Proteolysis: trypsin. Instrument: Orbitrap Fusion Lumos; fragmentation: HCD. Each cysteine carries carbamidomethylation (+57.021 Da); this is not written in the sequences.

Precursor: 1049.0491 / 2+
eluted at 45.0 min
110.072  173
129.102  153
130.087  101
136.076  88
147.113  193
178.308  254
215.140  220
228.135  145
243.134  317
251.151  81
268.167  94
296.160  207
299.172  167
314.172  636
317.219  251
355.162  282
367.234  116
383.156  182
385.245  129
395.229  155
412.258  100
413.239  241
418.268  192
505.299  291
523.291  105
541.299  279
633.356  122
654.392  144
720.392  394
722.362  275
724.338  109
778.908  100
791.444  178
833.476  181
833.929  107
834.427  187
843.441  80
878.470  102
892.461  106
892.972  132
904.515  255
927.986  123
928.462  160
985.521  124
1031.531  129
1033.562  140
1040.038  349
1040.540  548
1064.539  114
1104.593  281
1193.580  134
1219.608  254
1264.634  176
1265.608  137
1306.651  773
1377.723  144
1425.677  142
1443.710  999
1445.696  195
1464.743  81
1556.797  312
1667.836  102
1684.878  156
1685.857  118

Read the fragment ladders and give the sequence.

A precursor at m/z 1049.0491 with charge 2+ means a neutral mass of 2096.084 Da.

y ladder, read from the C-terminal end, beginning with water plus a proton (19.018):
y1 147.113: +128.095 = K
y3 317.219: +170.106 = a gap consistent with A + V, or G + L/I
y4 418.268: +101.049 = T
y5 505.299: +87.031 = S
y6 633.356: +128.057 = Q
y7 720.392: +87.036 = S
y8 833.476: +113.084 = L/I
y9 904.515: +71.039 = A
y10 1033.562: +129.047 = E
y11 1104.593: +71.031 = A
y12 1219.608: +115.015 = D
y13 1306.651: +87.043 = S
y14 1443.710: +137.059 = H
y15 1556.797: +113.087 = L/I
Last y ion to whole peptide (MH+): 540.29 = a gap (residues unknown)

b series, N-terminal end first, starting from the mass of a proton (1.007):
b2 243.134: +242.127 = a gap consistent with E + L/I, or K + N
b3 314.172: +71.038 = A
b4 413.239: +99.067 = V
b5 541.299: +128.060 = Q
b6 654.392: +113.093 = L/I
b7 791.444: +137.052 = H
b8 878.470: +87.026 = S
b? 1064.539: +186.069 = a gap consistent with W, or A + D, or E + G
b? 1193.580: +129.041 = E
b? 1264.634: +71.054 = A
b? 1377.723: +113.089 = L/I
b? 1464.743: +87.020 = S

From these steps alone: <gap 242.127>AVQLHSDAEALSQST<gap 170.106>K. Any L could be I.

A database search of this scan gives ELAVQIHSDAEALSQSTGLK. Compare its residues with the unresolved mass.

242.127: EL, 242.127 by calculation
170.106: GL, 170.106 by calculation
Its calculated mass is 2096.075 Da, and the precursor gives 2096.084.

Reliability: secure, 99%
Fragment assignments:
m/z 147.113: y1
m/z 317.219: y3
m/z 418.268: y4
m/z 505.299: y5
m/z 633.356: y6
m/z 720.392: y7
m/z 833.476: y8
m/z 904.515: y9
m/z 1033.562: y10
m/z 1104.593: y11
m/z 1219.608: y12
m/z 1306.651: y13
m/z 1443.710: y14
m/z 722.362: y14^2
m/z 1556.797: y15
m/z 778.908: y15^2
m/z 1684.878: y16
m/z 892.461: y17^2
m/z 927.986: y18^2
m/z 243.134: b2
m/z 314.172: b3
m/z 413.239: b4
m/z 541.299: b5
m/z 654.392: b6
m/z 791.444: b7
m/z 878.470: b8
m/z 1064.539: b10
m/z 1193.580: b11
m/z 1264.634: b12
m/z 1377.723: b13
m/z 1464.743: b14
m/z 129.102: y1-18
m/z 130.087: y1-17
m/z 1667.836: y16-17
m/z 833.929: y16-18^2
m/z 834.427: y16-17^2
m/z 296.160: b3-18
m/z 395.229: b4-18
m/z 523.291: b5-18
m/z 215.140: a2
m/z 385.245: a4
m/z 1040.038: precursor-18^2
m/z 1040.540: precursor-17^2
m/z 228.135: int(VQ)
m/z 251.151: int(IH)
m/z 299.172: int(AVQ)
m/z 412.258: int(LAVQ)
m/z 110.072: imm H